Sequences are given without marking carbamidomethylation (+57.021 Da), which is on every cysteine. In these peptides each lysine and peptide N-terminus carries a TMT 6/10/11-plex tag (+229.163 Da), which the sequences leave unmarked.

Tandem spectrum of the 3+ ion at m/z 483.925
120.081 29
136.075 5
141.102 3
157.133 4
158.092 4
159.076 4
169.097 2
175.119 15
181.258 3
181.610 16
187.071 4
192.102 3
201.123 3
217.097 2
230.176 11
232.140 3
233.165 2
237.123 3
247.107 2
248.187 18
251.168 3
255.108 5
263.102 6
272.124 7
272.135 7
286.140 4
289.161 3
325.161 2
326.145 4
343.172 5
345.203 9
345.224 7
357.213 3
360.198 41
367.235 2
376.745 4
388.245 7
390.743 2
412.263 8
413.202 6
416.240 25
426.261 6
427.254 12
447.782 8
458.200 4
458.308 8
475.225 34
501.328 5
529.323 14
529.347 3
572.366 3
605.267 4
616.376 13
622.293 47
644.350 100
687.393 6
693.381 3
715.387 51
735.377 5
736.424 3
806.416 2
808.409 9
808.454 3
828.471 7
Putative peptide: DAIDALFDANR (confident)
Elemental formula: C60[13C]4H101N16[15N]O21
Explained intensity: 67%
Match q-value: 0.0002
Protein match: Fatty acid oxidation complex subunit alpha (fadB, Q8X8I2)
Position in protein: 570-580
Organism: Escherichia coli
What each peak is: 120.081 -> imm F | 158.092 -> y1-NH3 | 159.076 -> internal DA-CO | 175.119 -> y1 | 187.071 -> internal DA | 263.102 -> internal FD | 272.135 -> y2-NH3 | 289.161 -> y2 | 343.172 -> y3-NH3 | 345.203 -> b1 | 360.198 -> y3 | 388.245 -> a2 | 416.240 -> b2 | 458.200 -> y4-NH3 | 475.225 -> y4 | 501.328 -> a3 | 529.323 -> b3 | 605.267 -> y5-NH3 | 622.293 -> y5 | 644.350 -> b4 | 715.387 -> b5 | 735.377 -> y6 | 806.416 -> y7 | 828.471 -> b6

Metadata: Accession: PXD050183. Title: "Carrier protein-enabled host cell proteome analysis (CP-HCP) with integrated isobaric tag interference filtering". The sample originates from Escherichia coli. The sample: strain: DH5-alpha; material: cell lysate digest; medium: LB broth. The peptides come from proteins digested with trypsin. Instrument used: Orbitrap Fusion. Fragmentation used: HCD.